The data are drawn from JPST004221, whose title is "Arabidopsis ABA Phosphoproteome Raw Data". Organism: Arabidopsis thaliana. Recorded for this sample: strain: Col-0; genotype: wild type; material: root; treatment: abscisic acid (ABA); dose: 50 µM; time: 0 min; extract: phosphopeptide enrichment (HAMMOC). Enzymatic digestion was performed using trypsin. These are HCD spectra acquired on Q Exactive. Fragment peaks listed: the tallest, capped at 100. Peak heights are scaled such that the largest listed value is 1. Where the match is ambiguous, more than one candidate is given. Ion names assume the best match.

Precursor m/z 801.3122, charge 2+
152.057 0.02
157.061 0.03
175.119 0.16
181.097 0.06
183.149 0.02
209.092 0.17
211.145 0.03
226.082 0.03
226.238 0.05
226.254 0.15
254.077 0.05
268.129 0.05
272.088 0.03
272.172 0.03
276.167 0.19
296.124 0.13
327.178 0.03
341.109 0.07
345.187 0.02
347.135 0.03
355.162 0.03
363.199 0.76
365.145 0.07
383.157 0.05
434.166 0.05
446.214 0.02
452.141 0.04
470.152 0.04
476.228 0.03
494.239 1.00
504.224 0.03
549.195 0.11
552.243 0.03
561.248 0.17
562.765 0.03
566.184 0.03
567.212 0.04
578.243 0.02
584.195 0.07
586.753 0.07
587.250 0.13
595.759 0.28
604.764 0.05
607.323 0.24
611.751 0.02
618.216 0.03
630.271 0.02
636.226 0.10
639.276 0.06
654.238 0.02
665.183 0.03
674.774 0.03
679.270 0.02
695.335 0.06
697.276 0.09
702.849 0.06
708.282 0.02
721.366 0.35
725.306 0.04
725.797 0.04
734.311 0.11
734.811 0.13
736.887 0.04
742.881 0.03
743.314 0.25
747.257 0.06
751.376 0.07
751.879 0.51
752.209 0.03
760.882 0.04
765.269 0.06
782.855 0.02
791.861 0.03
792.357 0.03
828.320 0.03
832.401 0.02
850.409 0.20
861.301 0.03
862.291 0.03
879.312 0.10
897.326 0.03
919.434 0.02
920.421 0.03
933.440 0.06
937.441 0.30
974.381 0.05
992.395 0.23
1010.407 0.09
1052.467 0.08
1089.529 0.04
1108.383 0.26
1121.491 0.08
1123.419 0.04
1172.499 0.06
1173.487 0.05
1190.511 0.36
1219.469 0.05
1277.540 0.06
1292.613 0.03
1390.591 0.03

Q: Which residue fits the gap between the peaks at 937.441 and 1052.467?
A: They sit 115.026 apart, and that matches aspartate (D) (residue mass 115.027).

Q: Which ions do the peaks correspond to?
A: 175.119 = y1 +R; 276.167 = y2 +T; 363.199 = y3 +S; 494.239 = y4 +M; 607.323 = y5 +I; 721.366 = y6 +N; 850.409 = y7 +E; 937.441 = y8 +S; 1052.467 = y9 +D; 1219.469 = y10 +S[Phospho]; 209.092 = b2 +[Gln->pyro-Glu]-QP; 296.124 = b3 +S; 383.157 = b4 +S; 665.183 = b6 +S[Phospho]D; 752.209 = b7 +S; 1108.383 = b10 +ENI; 345.187 = y3-H2O; 476.228 = y4-H2O; 832.401 = y7-H2O; 919.434 = y8-H2O; 920.421 = y8-NH3; 1121.491 = y10-H3PO4; 561.248 = y10-H3PO4(2+); 604.764 = y11-H3PO4(2+); 365.145 = b4-H2O; 654.238 = b7-H3PO4; 897.326 = b9-H3PO4; 1010.407 = b10-H3PO4; 181.097 = a2; 268.129 = a3; 355.162 = a4

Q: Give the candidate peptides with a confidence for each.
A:
1. [Gln->pyro-Glu]-QPSSS[Phospho]DSENIMSTR - secure, 99%

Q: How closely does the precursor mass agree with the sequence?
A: The calculated m/z comes out at 801.3111, for an error of +1.4 ppm.

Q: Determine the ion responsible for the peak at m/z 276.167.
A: The peak at m/z 276.167 is y2: the last 2 residues (TR), charge 1+.

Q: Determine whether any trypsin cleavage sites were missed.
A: None present.

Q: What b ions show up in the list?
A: b2, b3, b4, b6, b7 and b10.